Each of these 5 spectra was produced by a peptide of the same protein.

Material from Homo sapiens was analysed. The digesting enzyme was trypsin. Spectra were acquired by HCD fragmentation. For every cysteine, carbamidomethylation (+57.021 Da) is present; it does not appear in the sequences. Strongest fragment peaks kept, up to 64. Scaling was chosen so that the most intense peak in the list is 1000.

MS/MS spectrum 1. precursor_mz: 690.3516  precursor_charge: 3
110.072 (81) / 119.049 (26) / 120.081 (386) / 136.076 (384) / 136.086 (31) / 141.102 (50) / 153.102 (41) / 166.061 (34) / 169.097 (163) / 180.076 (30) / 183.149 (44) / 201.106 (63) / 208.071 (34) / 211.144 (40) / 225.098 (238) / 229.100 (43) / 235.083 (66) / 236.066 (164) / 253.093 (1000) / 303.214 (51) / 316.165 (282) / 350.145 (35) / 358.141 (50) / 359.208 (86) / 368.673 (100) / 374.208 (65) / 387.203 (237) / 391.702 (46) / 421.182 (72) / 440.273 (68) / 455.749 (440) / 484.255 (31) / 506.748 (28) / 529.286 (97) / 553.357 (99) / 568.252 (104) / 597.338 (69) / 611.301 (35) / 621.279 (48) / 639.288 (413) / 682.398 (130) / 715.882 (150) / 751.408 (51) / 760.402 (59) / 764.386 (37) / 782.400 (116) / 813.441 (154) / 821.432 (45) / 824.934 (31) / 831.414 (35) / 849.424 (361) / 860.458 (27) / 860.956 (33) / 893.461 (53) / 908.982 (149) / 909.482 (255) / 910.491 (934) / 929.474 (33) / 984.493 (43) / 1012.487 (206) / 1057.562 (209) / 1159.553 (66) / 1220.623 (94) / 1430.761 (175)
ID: DHPAFAPLYFPMELHRK - confident, 99%
Ion assignments:
110.072	H immonium
120.081	F immonium
136.076	Y immonium
141.102	internal PA-CO
169.097	internal PA
183.149	internal PL-CO
201.106	internal PM-CO
211.144	internal PL
225.098	a2
229.100	internal PM
235.083	b2-H2O
253.093	b2
303.214	y2
316.165	internal PAF
350.145	b3
358.141	internal PME
368.673	b7++
374.208	internal PLY
387.203	internal PAFA
421.182	b4
440.273	y3
455.749	y7++
484.255	internal PAFAP
506.748	b9++
529.286	y8++
553.357	y4
568.252	b5
597.338	internal PAFAPL
621.279	b6-H2O
639.288	b6
682.398	y5
715.882	y11++
751.408	y12++
764.386	internal PMELHR
813.441	y6
821.432	a8
824.934	y13++
831.414	b8-H2O
849.424	b8
860.458	y14++
860.956	y14++ 13C
893.461	y7-NH3
908.982	y15++
909.482	y15++ 13C
910.491	y7
984.493	a9
1012.487	b9
1057.562	y8
1159.553	b10
1220.623	y9
1430.761	y11

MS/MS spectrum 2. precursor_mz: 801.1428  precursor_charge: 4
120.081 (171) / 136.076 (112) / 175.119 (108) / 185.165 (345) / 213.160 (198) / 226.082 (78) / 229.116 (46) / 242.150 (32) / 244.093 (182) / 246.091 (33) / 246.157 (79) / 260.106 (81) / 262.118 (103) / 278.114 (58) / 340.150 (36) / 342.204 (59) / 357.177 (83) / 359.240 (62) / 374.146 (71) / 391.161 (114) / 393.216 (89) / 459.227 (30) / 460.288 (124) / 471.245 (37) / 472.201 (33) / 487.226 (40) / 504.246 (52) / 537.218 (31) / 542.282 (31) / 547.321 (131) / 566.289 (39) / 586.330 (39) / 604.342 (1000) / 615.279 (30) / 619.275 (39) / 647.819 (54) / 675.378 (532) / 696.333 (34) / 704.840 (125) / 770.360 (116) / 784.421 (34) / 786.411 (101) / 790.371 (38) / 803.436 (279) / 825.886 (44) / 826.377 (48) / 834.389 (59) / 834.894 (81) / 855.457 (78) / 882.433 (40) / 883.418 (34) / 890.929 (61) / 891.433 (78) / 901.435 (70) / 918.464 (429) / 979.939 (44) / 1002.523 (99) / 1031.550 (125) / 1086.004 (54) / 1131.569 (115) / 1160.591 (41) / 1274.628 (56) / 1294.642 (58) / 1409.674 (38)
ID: IVEEANKAFEYNMQIFNELDQAGSTLAR - confident, 99%
Ion assignments:
120.081	F immonium
136.076	Y immonium
175.119	y1
185.165	a2
213.160	b2
226.082	internal NE-H2O
242.150	internal QI
244.093	internal NE
246.091	internal NM
246.157	y2
260.106	internal MQ
262.118	internal FN
278.114	internal YN
342.204	b3
357.177	internal NEL
359.240	y3
374.146	internal NMQ
391.161	internal FNE
393.216	y8-H2O++
460.288	y4
471.245	b4
472.201	internal NELD
504.246	internal IFNE
542.282	b5
547.321	y5
566.289	b10++
586.330	y6-H2O
604.342	y6
647.819	b11++
675.378	y7
696.333	b12-NH3++
704.840	b12++
770.360	b13++
784.421	b7
786.411	y8-NH3
803.436	y8
834.389	b14++
834.894	b14++ 13C
855.457	b8
890.929	b15++
891.433	b15++ 13C
901.435	y9-NH3
918.464	y9
1002.523	b9
1031.550	y10
1086.004	b18++
1131.569	b10
1160.591	y11
1274.628	y12
1294.642	b11

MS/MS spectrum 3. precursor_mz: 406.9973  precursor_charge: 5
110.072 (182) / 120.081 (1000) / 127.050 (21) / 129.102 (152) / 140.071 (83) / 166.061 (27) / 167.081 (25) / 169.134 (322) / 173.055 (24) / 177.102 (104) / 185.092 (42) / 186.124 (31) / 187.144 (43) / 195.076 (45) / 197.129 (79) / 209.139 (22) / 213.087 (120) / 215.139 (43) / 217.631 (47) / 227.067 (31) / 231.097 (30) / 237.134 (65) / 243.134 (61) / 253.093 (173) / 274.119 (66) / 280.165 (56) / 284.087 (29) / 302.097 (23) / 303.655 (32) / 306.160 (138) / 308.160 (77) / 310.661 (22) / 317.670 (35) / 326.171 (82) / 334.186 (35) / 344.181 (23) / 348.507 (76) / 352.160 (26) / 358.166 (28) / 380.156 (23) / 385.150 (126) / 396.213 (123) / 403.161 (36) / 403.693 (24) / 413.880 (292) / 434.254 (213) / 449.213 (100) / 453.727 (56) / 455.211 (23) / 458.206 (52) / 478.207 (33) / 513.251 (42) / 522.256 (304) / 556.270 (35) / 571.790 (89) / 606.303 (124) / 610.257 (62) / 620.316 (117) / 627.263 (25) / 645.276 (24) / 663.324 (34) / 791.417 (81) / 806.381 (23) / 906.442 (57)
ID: ETLEDGFPVHDGKGDMRK - confident, 99%
Ion assignments:
110.072	H immonium
120.081	F immonium
129.102	y1-H2O
169.134	internal PV-CO
173.055	internal DG
186.124	internal GK
187.144	internal TL-CO
197.129	internal PV
209.139	internal VH-CO
213.087	b2-H2O
215.139	internal TL
217.631	y3++
231.097	b2
237.134	internal VH
243.134	internal LE
253.093	internal HD
284.087	internal EDG-H2O
302.097	internal EDG
303.655	y5++
326.171	b3-H2O
334.186	internal PVH
344.181	b3
348.507	y9+++
352.160	internal VHD
396.213	y7++
413.880	y11+++
434.254	y3
449.213	internal PVHD
453.727	y8++
455.211	b4-H2O
513.251	y9-H2O++
522.256	y9++
571.790	y10++
606.303	y5
620.316	y11++
627.263	b6-H2O
645.276	b6
791.417	y7
906.442	y8

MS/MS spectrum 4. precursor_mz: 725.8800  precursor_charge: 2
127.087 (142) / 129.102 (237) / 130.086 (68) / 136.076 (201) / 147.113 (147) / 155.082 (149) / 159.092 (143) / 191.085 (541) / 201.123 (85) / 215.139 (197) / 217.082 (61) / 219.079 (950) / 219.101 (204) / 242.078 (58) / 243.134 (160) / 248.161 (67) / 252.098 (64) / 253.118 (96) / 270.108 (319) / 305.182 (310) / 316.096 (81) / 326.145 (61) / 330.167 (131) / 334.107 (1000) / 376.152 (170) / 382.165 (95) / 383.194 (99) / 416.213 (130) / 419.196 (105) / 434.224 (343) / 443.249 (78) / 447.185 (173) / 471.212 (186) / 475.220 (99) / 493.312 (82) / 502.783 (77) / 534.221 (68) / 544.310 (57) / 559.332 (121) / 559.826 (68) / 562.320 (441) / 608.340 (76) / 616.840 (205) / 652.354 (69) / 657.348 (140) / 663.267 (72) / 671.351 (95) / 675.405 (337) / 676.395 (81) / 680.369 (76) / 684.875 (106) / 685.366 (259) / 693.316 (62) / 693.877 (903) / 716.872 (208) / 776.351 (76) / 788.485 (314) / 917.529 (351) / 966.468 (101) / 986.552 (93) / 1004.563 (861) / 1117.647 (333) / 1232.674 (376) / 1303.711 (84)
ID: M(ox)ADLSELLKEGTK - fairly confident, 90%
Ion assignments:
129.102	y1-H2O
130.086	y1-NH3
147.113	y1
155.082	b2-CH4SO
191.085	a2
201.123	internal LS
215.139	internal EL-CO
217.082	internal SE
219.079	b2
243.134	internal EL
248.161	y2
270.108	b3-CH4SO
305.182	y3
316.096	b3-H2O
330.167	internal LSE
334.107	b3
383.194	b4-CH4SO
416.213	y4-H2O
434.224	y4
443.249	internal LSEL
502.783	y9++
534.221	b5
544.310	y5-H2O
559.332	y10++
562.320	y5
616.840	y11++
652.354	y12++
663.267	b6
675.405	y6
693.877	parent-CH4SO++
716.872	parent-H2O++
776.351	b7
788.485	y7
917.529	y8
986.552	y9-H2O
1004.563	y9
1117.647	y10
1232.674	y11
1303.711	y12

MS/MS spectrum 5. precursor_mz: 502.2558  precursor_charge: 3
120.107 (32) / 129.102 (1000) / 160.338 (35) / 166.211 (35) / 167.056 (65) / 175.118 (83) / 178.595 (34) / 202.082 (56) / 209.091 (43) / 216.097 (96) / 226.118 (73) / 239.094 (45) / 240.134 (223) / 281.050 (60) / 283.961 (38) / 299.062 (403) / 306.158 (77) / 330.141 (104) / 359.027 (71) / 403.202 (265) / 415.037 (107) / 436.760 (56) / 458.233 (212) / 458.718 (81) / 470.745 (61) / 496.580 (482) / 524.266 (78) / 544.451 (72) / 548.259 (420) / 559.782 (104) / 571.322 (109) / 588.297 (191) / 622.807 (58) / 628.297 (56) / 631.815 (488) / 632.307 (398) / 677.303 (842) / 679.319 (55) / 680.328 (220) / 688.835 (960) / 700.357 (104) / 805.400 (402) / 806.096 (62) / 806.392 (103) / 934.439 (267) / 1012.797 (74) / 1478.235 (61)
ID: KNSGALEKENQMR - confident, 99%
Ion assignments:
175.118	y1
202.082	internal NS
216.097	internal SGA
226.118	b2-NH3
306.158	y2
330.141	internal NSGA
403.202	y6++
458.233	b5
458.718	y7-H2O++
470.745	b9-NH3++
496.580	parent-NH3+++
524.266	y8++
548.259	y4
559.782	y9++
571.322	b6
588.297	y10++
622.807	y11-H2O++
631.815	y11++
677.303	y5
680.328	y12-NH3++
688.835	y12++
700.357	b7
805.400	y6
934.439	y7

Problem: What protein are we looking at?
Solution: Heme oxygenase 2 (HMOX2, P30519).

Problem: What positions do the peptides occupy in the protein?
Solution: KNSGALEKENQMR (17-29), MADLSELLKEGTK (30-42), DHPAFAPLYFPMELHRK (90-106), IVEEANKAFEYNMQIFNELDQAGSTLAR (219-246), ETLEDGFPVHDGKGDMRK (247-264).

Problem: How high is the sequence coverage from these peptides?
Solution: 28% coverage, from 89 of 316 residues.